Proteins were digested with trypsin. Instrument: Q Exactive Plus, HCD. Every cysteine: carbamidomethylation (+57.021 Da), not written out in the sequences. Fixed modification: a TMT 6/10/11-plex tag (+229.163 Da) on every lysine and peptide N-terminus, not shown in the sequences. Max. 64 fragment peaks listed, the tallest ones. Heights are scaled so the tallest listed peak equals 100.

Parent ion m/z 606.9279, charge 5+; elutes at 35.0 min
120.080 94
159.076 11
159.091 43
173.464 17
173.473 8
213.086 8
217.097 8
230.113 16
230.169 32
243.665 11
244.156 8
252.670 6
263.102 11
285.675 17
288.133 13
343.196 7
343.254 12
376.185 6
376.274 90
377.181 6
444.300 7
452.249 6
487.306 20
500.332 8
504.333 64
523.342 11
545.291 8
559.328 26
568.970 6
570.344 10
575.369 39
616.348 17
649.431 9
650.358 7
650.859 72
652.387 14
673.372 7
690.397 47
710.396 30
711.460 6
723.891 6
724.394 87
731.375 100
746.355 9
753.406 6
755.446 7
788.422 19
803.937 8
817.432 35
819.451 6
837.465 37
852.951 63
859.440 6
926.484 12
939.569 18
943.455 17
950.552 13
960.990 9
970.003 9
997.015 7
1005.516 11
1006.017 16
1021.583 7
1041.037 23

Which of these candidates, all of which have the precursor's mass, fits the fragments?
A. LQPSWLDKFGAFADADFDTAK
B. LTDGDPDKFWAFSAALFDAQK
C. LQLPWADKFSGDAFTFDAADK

LTDGDPDKFWAFSAALFDAQK, candidate B. Number of matched b and y ions: 2 for A, 22 for B and 2 for C.

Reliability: very high
Identified fragments: b5 (731.375), imm(F) (120.080), y1 (376.274), b9++ (724.394), b8++ (650.859), y2 (504.333), b11++ (852.951), y4 (690.397), imm(W) (159.091), y3 (575.369), y5 (837.465), b10++ (817.432), whole tag (230.169), b3 (559.328), b15++ (1041.037), y2-NH3 (487.306), b4 (616.348), b7 (943.455), internal-SAA (230.113), b14++ isotope (1006.017), y6 (950.552), b12++ (926.484), b1 (343.254), internal-SA (159.076), internal-FD (263.102), b14++ (1005.516), internal-PDK (570.344), b13++ (970.003), b13-H2O++ (960.990), internal-DP (213.086), y2-NH3++ (244.156), y4-NH3 (673.372), internal-SAAL (343.196), y7 (1021.583), b14-NH3++ (997.015), b2 (444.300), internal-AFSA (377.181), internal-LFD (376.185), y5-H2O (819.451), y2++ (252.670)